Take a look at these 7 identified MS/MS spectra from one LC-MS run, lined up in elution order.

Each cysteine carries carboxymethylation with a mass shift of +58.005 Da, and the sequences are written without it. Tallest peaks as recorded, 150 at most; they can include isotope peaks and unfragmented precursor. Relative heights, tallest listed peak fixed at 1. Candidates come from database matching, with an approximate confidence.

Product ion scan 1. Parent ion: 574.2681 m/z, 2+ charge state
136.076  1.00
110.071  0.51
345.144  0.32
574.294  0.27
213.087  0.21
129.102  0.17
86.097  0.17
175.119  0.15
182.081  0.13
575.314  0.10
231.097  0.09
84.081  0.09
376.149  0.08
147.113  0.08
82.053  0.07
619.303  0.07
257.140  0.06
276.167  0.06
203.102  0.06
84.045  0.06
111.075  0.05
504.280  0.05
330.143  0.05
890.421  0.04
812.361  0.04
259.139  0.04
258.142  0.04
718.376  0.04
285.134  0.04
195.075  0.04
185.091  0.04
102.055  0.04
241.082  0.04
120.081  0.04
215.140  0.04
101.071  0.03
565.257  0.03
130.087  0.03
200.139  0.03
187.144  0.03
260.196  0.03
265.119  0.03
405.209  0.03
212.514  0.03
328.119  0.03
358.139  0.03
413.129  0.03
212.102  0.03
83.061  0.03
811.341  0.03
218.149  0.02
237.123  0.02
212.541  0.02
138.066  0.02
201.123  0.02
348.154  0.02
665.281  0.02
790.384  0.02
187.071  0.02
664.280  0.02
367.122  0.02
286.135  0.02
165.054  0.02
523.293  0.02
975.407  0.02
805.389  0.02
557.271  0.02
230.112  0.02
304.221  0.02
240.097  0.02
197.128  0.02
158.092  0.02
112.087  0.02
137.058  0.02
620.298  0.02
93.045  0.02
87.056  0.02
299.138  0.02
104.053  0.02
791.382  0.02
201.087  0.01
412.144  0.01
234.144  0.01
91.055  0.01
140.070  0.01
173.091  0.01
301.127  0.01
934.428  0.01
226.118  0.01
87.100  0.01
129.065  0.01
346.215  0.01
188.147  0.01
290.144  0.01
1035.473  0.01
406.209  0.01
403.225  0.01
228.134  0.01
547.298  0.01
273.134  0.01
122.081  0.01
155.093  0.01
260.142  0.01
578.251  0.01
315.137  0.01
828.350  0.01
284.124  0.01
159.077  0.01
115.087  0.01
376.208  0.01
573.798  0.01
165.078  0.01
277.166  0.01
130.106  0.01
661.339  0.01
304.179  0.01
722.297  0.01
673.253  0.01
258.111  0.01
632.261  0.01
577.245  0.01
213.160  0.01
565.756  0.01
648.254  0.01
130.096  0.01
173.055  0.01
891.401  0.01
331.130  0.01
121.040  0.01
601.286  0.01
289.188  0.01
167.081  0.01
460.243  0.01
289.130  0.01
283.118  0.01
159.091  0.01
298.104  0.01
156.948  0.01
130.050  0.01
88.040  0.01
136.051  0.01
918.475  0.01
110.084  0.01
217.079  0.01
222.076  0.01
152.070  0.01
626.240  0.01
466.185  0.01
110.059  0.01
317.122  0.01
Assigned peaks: y1 +R (175.119), y2 +D (290.144), y3 +L (403.225), y4 +T (504.280), y5 +D (619.303), y6 +V (718.376), y8 +GD (890.421), b2 +QE (258.111), y1-NH3 (158.092), y5-H2O (601.286), b2-H2O (240.097), b2-NH3 (241.082), b3-NH3 (298.104), b4-H2O (412.144), b4-NH3 (413.129), b6-H2O (626.240), a1 (101.071), a2 (230.112), precursor-H2O++ (565.257), immonium E-H2O (84.045), immonium L/I (86.097), immonium D (88.040), immonium E (102.055), immonium R-NH3 (112.087), immonium L/I isotope (87.100), precursor-H2O++ isotope (565.756)
Candidate: QEGDVDTLDR 90%
Calculated monoisotopic mass: 1146.5153 Da
Bonds covered: 7 of 9
Specificity: one end was not made by the enzyme

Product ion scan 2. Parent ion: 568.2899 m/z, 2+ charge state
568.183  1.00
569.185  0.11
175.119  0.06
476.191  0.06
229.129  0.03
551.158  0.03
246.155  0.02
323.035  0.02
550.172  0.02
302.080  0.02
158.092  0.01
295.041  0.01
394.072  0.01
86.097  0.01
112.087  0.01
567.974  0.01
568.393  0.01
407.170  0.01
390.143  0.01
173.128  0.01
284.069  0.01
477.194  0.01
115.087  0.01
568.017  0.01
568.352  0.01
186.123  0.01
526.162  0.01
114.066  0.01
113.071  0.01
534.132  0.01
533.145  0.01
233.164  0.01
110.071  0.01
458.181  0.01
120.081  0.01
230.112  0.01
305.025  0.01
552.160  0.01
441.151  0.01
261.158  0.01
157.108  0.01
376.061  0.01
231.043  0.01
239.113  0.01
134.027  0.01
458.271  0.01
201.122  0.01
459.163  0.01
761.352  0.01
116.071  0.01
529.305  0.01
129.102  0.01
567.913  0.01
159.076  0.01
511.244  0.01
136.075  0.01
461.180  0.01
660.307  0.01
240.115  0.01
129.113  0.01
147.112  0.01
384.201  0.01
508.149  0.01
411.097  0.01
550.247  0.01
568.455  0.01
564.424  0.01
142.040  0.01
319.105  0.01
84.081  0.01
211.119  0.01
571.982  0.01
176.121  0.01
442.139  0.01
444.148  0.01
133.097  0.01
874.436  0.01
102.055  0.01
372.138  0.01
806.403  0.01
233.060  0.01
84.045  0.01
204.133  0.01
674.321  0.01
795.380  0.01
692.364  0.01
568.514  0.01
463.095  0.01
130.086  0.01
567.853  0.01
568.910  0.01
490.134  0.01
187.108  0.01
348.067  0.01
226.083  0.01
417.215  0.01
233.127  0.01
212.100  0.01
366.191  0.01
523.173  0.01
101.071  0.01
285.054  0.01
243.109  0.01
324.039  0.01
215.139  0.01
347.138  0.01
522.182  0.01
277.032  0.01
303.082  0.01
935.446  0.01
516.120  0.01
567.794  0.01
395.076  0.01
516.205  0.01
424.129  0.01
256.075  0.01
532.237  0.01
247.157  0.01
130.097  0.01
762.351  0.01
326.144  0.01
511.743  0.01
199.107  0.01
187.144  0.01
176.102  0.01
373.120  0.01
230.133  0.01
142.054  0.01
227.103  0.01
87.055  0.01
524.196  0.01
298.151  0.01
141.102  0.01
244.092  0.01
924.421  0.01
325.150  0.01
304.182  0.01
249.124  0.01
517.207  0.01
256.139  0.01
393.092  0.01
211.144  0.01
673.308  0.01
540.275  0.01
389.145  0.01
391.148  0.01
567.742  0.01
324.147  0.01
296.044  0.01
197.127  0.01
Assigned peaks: y1 +R (175.119), y4 +PVS (458.271), y5 +A (529.305), y6 +Y (692.364), y7 +N (806.403), y8 +E (935.446), b2 +SL (201.122), b8 (874.436), y1-H2O (157.108), y1-NH3 (158.092), b6-H2O (660.307), a2 (173.128), immonium E-H2O (84.045), immonium L/I (86.097), immonium N (87.055), immonium E (102.055), immonium R-NH3 (112.087), immonium R (129.113), immonium Y (136.075), y1 isotope (176.121)
Candidate: SLENYAPVSR 99%
Calculated monoisotopic mass: 1134.5669 Da
Bonds covered: 7 of 9
Specificity: one end was not made by the enzyme

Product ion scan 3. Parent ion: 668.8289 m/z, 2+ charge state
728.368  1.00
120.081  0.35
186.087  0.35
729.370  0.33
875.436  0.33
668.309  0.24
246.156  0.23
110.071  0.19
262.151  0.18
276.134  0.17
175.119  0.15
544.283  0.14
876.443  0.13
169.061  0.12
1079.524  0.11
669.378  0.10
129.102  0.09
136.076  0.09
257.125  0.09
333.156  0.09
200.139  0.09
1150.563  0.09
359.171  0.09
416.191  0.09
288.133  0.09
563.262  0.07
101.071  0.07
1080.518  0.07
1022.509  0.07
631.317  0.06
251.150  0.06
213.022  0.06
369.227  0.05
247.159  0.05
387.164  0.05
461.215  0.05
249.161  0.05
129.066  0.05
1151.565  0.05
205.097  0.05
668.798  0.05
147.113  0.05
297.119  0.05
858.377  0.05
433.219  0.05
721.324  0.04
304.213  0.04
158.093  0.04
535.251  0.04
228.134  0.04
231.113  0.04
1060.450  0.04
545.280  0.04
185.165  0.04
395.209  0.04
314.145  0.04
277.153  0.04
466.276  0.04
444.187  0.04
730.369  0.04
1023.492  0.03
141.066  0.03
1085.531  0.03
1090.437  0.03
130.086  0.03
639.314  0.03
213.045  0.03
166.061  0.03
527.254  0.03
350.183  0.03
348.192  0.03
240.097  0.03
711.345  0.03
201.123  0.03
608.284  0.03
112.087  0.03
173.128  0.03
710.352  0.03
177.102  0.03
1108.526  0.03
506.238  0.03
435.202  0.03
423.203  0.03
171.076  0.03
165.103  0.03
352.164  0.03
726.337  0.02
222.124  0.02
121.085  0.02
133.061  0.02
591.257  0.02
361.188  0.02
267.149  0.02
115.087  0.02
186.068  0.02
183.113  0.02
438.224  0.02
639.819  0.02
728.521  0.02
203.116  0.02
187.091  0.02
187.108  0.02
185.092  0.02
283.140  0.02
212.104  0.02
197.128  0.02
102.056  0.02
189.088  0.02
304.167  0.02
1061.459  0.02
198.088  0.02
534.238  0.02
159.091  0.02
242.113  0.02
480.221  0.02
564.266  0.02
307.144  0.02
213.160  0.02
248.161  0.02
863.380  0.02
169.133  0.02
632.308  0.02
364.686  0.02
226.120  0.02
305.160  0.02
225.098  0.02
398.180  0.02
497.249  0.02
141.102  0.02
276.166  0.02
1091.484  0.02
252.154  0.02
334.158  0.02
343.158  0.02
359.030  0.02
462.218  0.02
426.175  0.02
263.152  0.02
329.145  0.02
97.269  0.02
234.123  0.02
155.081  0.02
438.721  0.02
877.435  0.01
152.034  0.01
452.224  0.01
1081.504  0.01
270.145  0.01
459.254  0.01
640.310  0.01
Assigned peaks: y1 +R (175.119), y2 +S (262.151), y6 (544.283), y7 +S (631.317), y8 +P (728.368), y8++ (364.686), y9 +F (875.436), y9++ (438.224), y10 +F (1022.509), y11 +G (1079.524), y12 +A (1150.563), b2 +GQ (186.087), b3 +A (257.125), b4 +G (314.145), b5 +F (461.215), b6 +F (608.284), y6-NH3 (527.254), y8-H2O (710.352), y8-NH3 (711.345), b2-NH3 (169.061), b3-NH3 (240.097), b4-NH3 (297.119), b5-NH3 (444.187), b6-NH3 (591.257), a2 (158.093), a5 (433.219), int(AG) (129.066), int(PG) (155.081), int(GF-CO) (177.102), int(PS) (185.092), int(GF) (205.097), int(PGG) (212.104), int(SPG) (242.113), int(AGF) (276.134), int(PGGA) (283.140), int(GFF) (352.164), int(AGFF) (423.203), immonium Q (101.071), immonium R-NH3 (112.087), immonium F (120.081), immonium F isotope (121.085), b2 isotope (187.091), y2 isotope (263.152), b5 isotope (462.218), y8 isotope (729.370), y8 2nd isotope (730.369), y9 isotope (876.443), y11 isotope (1080.518), y12 isotope (1151.565)
Candidate: GQAGFFPSPGGASR via the M+1 peak 99%
Calculated monoisotopic mass: 1334.6367 Da
Bonds covered: 9 of 13

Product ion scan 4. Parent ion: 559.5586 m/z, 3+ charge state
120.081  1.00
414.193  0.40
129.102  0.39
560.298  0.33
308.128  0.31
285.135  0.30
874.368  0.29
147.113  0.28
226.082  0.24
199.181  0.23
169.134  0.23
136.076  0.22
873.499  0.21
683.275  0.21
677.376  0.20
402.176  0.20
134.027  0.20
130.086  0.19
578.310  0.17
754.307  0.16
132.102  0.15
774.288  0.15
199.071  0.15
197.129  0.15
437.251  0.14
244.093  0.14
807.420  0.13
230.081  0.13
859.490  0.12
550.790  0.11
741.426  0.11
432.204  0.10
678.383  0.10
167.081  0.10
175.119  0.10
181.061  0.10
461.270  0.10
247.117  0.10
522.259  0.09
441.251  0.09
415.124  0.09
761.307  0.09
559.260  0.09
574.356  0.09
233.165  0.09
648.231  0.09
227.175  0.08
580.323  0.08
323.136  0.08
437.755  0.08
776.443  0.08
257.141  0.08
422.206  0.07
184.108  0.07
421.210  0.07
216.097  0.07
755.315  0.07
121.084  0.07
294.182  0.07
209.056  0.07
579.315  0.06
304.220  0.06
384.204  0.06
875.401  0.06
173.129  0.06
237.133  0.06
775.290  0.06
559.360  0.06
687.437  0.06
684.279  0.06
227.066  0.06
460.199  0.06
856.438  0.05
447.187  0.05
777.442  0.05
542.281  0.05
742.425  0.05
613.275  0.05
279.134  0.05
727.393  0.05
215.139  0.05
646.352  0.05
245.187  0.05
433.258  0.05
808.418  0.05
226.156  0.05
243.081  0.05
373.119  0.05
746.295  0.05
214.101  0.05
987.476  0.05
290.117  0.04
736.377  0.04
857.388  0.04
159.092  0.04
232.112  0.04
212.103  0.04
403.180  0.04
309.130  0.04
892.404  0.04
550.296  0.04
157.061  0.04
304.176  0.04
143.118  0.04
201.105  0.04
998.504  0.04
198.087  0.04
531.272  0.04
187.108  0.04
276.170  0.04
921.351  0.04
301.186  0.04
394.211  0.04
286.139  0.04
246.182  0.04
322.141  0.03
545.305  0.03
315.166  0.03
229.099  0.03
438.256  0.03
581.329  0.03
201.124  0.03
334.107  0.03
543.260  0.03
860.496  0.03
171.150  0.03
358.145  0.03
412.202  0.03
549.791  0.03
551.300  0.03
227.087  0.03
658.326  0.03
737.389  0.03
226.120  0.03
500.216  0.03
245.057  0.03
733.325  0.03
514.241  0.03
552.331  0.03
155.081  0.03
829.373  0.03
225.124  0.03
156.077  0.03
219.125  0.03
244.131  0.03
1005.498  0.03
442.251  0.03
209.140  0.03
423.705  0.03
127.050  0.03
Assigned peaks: y1 +K (147.113), y2 +C (308.128), y3 +I (421.210), y4 +T (522.259), y5 +C (683.275), y6 +A (754.307), b3 +TYH (402.176), b5 +PN (613.275), b6 +C (774.288), b7 +F (921.351), y1-H2O (129.102), y1-NH3 (130.086), y2-H2O (290.117), a6 (746.295), int(ACT) (334.107), int(PNC) (373.119), int(ACTI) (447.187), immonium F (120.081), immonium Y (136.076), immonium F isotope (121.084), y2 isotope (309.130), b3 isotope (403.180), y5 isotope (684.279), y6 isotope (755.315), b6 isotope (775.290)
Candidate: TYHPNCFACTICK via the M+2 peak 99%
Calculated monoisotopic mass: 1673.6524 Da
Bonds covered: 9 of 12

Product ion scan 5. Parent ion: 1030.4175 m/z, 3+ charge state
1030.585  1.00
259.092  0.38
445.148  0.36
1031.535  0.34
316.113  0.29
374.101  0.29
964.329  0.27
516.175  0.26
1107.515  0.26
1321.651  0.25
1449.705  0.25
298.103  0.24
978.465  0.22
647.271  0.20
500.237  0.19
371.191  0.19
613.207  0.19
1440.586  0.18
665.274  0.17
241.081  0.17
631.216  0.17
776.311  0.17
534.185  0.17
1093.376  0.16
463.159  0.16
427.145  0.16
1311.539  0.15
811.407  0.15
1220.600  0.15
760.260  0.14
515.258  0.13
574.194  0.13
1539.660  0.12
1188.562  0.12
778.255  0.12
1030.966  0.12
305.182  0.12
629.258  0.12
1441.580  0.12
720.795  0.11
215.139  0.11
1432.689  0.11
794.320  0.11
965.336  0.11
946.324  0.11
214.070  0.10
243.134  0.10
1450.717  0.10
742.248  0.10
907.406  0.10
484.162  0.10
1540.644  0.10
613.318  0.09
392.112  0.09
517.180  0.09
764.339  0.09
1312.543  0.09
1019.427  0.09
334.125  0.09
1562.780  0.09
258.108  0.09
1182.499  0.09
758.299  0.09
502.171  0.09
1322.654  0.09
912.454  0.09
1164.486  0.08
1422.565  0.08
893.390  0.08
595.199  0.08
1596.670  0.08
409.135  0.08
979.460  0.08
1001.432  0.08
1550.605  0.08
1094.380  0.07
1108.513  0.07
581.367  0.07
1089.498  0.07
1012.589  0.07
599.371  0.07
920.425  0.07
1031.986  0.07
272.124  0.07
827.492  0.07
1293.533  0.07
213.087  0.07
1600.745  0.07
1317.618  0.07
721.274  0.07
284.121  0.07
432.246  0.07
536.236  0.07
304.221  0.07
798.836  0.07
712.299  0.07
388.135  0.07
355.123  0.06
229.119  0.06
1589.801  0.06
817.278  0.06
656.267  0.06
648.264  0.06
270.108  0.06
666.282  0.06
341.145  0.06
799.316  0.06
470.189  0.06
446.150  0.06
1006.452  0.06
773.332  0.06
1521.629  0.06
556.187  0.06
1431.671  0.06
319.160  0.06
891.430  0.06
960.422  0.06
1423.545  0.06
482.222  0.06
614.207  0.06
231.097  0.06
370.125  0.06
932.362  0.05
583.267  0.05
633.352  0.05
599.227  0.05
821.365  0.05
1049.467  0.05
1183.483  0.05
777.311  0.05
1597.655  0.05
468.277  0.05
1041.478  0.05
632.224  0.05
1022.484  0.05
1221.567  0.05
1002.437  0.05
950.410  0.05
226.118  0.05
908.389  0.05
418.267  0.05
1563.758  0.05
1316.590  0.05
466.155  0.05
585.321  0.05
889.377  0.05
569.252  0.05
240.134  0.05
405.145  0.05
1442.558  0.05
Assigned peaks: y3 +GEE (334.125), y4 +E (463.159), y9 (964.329), y10 +E (1093.376), y15 (1550.605), b3 +EDM[Oxidation] (392.112), b5 +AA (534.185), b6 +L (647.271), b7 +E (776.311), b9 +KD (1019.427), b10 +Y (1182.499), b11 +E (1311.539), b11++ (656.267), b12 +E (1440.586), b12++ (720.795), b13 +V (1539.660), b14 +G (1596.670), b14++ (798.836), y2-H2O (259.092), y3-H2O (316.113), y4-H2O (445.148), y5-H2O (574.194), y7-H2O (760.260), y9-H2O (946.324), b3-H2O (374.101), b5-CH4SO (470.189), b5-H2O (516.175), b6-CH4SO (583.267), b6-H2O (629.258), b7-H2O (758.299), b9-H2O (1001.432), b10-H2O (1164.486), b11-H2O (1293.533), b12-H2O (1422.565), b12-NH3 (1423.545), b13-H2O (1521.629), int(LE-CO) (215.139), int(EV) (229.119), int(LE) (243.134), int(GVD) (272.124), int(EEE-H2O) (370.125), int(VGVD) (371.191), int(EEE) (388.135), int(DM[Oxidation]AA) (405.145), int(EKDY) (536.236), y4-H2O isotope (446.150), b5-H2O isotope (517.180), b7 isotope (777.311), y9 isotope (965.336), b9-H2O isotope (1002.437), y10 isotope (1094.380), b11 isotope (1312.543), b12 isotope (1441.580)
Candidate: EDM[Oxidation]AALEKDYEEVGVDSVEGEGEEEGEE 99%
Calculated monoisotopic mass: 3088.2350 Da
Bonds covered: 14 of 27
Specificity: one end was not made by the enzyme

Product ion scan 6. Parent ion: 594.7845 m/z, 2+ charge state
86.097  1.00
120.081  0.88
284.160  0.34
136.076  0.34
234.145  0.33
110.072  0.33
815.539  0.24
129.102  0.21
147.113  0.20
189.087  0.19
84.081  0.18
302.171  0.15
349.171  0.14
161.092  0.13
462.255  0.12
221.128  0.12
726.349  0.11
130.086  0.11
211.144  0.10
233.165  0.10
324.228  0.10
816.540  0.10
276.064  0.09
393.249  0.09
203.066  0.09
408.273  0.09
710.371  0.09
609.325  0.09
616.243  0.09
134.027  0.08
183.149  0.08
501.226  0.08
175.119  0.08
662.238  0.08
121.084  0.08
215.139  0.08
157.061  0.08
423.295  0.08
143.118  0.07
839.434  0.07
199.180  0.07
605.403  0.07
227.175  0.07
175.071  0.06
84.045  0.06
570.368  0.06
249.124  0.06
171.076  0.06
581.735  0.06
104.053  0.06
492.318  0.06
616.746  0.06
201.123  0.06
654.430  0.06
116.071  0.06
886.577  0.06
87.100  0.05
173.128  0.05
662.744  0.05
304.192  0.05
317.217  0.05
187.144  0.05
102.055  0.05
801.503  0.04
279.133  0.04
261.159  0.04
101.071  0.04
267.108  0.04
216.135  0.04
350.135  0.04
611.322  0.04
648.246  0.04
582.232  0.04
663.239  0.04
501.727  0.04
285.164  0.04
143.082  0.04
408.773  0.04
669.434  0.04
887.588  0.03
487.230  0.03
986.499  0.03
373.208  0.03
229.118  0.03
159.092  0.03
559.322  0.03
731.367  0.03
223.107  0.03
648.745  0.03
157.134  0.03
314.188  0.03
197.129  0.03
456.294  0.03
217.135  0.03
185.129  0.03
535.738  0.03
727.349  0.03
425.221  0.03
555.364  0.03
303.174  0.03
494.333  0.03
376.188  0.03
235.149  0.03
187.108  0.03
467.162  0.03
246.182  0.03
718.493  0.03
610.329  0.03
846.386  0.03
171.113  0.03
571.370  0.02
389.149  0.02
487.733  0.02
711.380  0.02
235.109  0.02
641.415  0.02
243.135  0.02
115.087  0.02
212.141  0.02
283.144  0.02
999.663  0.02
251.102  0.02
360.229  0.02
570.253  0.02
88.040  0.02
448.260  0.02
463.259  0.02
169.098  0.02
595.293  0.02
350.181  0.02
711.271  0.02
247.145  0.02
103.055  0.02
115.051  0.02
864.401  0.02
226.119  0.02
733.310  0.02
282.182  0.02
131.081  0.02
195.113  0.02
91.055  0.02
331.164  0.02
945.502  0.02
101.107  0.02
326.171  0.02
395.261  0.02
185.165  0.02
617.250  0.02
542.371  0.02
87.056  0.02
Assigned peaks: y1 +K (147.113), y3 +GI (317.217), y4 +M (448.260), y5 +Y (611.322), y6 +D (726.349), y7 +L (839.434), y8 +F (986.499), b2 +SD (203.066), b3 +F (350.135), y1-H2O (129.102), y1-NH3 (130.086), a2 (175.071), int(DFL) (376.188), int(DYMG) (467.162), immonium K-NH3 (84.081), immonium L/I (86.097), immonium D (88.040), immonium K (101.107), immonium M (104.053), immonium F (120.081), immonium Y (136.076), immonium L/I isotope (87.100), immonium F isotope (121.084), y6 isotope (727.349)
Candidate: SDFLDYMGIK 85%
Calculated monoisotopic mass: 1187.5533 Da
Bonds covered: 7 of 9
Specificity: one end was not made by the enzyme

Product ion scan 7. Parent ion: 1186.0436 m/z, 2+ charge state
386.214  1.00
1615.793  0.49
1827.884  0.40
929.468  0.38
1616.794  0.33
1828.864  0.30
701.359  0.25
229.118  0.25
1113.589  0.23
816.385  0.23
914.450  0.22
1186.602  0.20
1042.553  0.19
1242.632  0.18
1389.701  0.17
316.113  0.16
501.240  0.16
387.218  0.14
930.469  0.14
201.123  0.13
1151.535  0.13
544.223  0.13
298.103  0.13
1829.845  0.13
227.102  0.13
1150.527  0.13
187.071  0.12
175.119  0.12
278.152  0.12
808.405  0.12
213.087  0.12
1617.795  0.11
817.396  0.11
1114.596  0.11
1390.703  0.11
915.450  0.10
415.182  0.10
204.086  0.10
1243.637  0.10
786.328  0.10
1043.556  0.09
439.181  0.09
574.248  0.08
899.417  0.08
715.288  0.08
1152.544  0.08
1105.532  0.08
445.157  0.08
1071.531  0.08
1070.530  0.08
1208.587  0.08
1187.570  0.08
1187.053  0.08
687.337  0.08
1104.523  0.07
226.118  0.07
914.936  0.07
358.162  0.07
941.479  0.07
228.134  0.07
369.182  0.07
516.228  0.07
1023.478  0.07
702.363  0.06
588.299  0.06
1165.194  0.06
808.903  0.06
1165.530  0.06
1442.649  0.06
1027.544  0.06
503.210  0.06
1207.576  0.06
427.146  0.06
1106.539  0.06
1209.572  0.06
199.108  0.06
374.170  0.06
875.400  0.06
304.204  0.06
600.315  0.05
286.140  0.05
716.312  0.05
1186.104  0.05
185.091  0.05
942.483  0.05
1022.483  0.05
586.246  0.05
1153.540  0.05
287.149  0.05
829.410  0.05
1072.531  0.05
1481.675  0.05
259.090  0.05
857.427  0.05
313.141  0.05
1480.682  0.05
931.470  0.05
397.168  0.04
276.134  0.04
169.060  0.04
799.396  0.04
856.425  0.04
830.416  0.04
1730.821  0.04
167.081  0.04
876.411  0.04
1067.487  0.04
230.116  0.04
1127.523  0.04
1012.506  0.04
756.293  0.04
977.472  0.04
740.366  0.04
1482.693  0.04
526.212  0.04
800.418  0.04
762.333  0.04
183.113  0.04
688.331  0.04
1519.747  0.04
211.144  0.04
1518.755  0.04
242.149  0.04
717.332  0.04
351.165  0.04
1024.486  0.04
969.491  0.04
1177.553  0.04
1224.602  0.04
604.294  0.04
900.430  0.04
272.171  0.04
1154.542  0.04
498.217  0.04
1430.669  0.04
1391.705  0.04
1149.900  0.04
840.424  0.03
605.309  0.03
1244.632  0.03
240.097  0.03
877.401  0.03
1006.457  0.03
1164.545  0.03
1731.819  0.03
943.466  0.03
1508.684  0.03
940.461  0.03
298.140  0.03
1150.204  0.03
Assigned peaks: y1 +R (175.119), y3 +PN (386.214), y4 +D (501.240), y5 +V (600.315), y6 +T (701.359), y7 +D (816.385), y8 +L (929.468), y9 +I (1042.553), y10 +A (1113.589), y11 +E (1242.632), y12 +F (1389.701), y13 +E (1518.755), y14 +P (1615.793), y14++ (808.405), y15 +D (1730.821), y16 +P (1827.884), y16++ (914.450), b2 +VE (229.118), b3 +E (358.162), b4 +G (415.182), b5 +E (544.223), b13 (1442.649), y3-NH3 (369.182), y14-H2O++ (799.396), y20-H2O++ (1127.523), b4-H2O (397.168), b5-H2O (526.212), a2 (201.123), a5 (516.228), precursor-NH3++ (1177.553), int(EG-H2O) (169.060), int(PD-CO) (185.091), int(EG) (187.071), int(EP-CO) (199.108), int(PD) (213.087), int(EP) (227.102), int(EE) (259.090), int(EEG-H2O) (298.103), int(EEG) (316.113), int(PEF) (374.170), int(EPDP) (439.181), int(EEGE) (445.157), int(PEFE) (503.210), int(PEFEA) (574.248), int(PEFEAI) (687.337), y3 isotope (387.218), y6 isotope (702.363), y14++ isotope (808.903), y8 isotope (930.469), y8 2nd isotope (931.470), y9 isotope (1043.556), y10 isotope (1114.596), y11 isotope (1243.637), y11 2nd isotope (1244.632), y12 isotope (1390.703), y12 2nd isotope (1391.705), y13 isotope (1519.747), y14 isotope (1616.794), y14 2nd isotope (1617.795), y15 isotope (1731.819)
Candidate: VEEGEPDPEFEAILDTVDPNR 99%
Calculated monoisotopic mass: 2370.0863 Da
Bonds covered: 18 of 20
Specificity: one end was not made by the enzyme

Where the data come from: The study covers Callithrix jacchus and Mus musculus. Conditions of this sample: health: normal; time: adult; extract: postsynaptic density fraction. The protease used was trypsin. Measured on Q Exactive HF-X (HCD).